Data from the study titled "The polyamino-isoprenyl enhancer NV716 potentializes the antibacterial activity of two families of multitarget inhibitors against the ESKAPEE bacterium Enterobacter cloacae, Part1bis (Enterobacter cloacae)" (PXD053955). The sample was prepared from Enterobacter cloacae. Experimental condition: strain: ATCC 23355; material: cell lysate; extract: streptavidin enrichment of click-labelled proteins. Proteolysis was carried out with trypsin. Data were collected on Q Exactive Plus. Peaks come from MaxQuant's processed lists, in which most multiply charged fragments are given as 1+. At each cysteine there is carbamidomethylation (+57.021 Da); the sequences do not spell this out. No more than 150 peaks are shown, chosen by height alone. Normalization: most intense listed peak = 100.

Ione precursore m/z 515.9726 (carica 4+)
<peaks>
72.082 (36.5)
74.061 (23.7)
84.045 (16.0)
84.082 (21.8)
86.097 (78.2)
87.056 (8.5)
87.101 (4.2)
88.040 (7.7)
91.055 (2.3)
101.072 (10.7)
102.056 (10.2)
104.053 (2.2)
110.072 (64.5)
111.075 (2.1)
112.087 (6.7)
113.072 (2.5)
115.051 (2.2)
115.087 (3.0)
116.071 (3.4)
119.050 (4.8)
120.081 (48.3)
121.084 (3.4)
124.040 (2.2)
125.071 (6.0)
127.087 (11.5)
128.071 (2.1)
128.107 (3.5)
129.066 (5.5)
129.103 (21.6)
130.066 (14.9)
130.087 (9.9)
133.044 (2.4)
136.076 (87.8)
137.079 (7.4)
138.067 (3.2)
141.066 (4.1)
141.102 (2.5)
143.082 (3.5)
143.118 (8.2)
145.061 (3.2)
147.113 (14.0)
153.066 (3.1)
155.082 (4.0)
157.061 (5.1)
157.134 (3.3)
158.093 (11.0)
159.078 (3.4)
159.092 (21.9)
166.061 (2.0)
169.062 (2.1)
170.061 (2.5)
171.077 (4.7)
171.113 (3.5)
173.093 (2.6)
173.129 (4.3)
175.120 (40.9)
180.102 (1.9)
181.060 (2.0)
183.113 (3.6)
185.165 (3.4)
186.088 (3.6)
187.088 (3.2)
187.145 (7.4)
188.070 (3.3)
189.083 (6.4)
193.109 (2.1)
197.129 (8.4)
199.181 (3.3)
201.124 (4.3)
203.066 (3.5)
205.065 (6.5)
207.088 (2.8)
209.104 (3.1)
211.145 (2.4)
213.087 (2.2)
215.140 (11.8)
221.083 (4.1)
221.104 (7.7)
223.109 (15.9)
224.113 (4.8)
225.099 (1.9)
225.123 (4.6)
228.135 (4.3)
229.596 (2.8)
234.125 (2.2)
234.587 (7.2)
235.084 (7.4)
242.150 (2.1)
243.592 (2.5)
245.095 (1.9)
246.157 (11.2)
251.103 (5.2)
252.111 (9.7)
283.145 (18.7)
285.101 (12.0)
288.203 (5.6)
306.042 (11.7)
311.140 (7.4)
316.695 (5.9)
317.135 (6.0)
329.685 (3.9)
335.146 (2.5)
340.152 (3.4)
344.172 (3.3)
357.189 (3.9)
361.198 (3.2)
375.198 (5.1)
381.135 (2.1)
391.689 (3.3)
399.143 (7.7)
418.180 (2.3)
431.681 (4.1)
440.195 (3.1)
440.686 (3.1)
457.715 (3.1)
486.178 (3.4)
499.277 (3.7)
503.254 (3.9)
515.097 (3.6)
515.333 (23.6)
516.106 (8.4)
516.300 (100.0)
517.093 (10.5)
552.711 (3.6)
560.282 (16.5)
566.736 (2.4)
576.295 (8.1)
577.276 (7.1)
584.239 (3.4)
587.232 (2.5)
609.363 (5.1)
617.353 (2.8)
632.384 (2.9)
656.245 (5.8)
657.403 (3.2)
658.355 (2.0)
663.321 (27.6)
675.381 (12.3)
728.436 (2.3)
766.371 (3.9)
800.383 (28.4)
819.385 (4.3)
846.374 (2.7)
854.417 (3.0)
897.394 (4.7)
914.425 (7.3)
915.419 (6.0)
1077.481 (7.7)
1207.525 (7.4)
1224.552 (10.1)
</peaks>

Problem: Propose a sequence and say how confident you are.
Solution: HM[Oxidation]NSTSYFYNHSSQWR - confident, 99%

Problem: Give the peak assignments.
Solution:
Y immonium 136.076
H immonium 110.072
F immonium 120.081
y1 175.120
y6 800.383
y5 663.321
T immonium 74.061
W immonium 159.092
Q-NH3 immonium 84.045
b2 285.101
y1-NH3 158.093
Q immonium 101.072
y9 1224.552
N immonium 87.056
y4 576.295
b2-CH4SO 221.104
y8 1077.481
b3 399.143
y9-NH3 1207.525
Y immonium iso1 137.079
y7 914.425
b4-H2O^2+ 234.587
R-NH3 immonium 112.087
b6-H2O 656.245
y7-NH3 897.394
b4 486.178
F immonium iso1 121.084
y2-NH3 344.172
y6-H2O^2+ 391.689
y2 361.198
y7^2+ 457.715
b4^2+ 243.592
b3-CH4SO 335.146
b5 587.232
M immonium 104.053
H immonium iso1 111.075
b3-H2O 381.135

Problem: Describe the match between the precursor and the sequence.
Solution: Error in ppm: +0.9 (calculated m/z 515.9722).

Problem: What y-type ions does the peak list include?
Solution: y1, y2, y4, y5, y6, y7, y8 and y9.

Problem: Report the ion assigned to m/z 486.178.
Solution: Ion: b4. m/z: 486.178. Corresponds to the first 4 residues (HMNS), charge 1+.